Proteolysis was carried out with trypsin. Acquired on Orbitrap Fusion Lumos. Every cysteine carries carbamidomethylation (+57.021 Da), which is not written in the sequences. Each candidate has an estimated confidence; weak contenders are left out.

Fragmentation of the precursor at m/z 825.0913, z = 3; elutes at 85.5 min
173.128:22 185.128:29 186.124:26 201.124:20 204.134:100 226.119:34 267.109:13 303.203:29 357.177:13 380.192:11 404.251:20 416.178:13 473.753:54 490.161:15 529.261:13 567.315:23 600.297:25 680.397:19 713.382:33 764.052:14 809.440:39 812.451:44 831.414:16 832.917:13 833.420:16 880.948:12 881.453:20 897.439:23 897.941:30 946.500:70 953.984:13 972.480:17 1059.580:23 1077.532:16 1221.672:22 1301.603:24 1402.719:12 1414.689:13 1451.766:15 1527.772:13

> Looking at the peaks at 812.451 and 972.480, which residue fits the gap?
That is a gap of 160.029, so it matches cysteine (C) with carbamidomethylation (residue mass 160.031).

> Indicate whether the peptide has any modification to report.
No modification to report.

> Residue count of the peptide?
Peptide length = 22 residues.

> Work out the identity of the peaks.
204.134 [y2]; 303.203 [y3]; 404.251 [y4]; 567.315 [y5]; 680.397 [y6]; 809.440 [y7]; 946.500 [y8]; 473.753 [y8^2]; 1059.580 [y9]; 1402.719 [y12]; 831.414 [y14^2]; 880.948 [y15^2]; 185.128 [b2]; 357.177 [b4]; 600.297 [b6]; 713.382 [b7]; 812.451 [b8]; 972.480 [b9]; 1301.603 [b12]; 1414.689 [b13]; 1527.772 [b14]; 832.917 [b15^2]; 897.439 [b16^2]; 953.984 [b17^2]; 186.124 [y2-H2O]; 1077.532 [b19-NH3^2]; 173.128 [int TV-CO]; 201.124 [int TV]; 267.109 [int HE]; 380.192 [int IHE]; 416.178 [int GDKD]; 490.161 [int CVDD]; 833.420 [b15^2 iso1]; 881.453 [y15^2 iso1]; 897.941 [b16^2 iso1]

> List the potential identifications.
- ALGDKDIVCVDDLIHEIYTVGK (confidence 0.99)

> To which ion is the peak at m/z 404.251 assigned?
It is y4 at m/z 404.251: the last 4 residues (TVGK), charge 1+.

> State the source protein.
60S ribosomal protein L7, putative (EHI_146530, C4MA09), residues 160 to 181.

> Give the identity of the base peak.
Peak m/z 204.134 -> y2: the last 2 residues (GK), charge 1+.

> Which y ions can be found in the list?
y2, y3, y4, y5, y6, y7, y8, y9, y12, y14 and y15.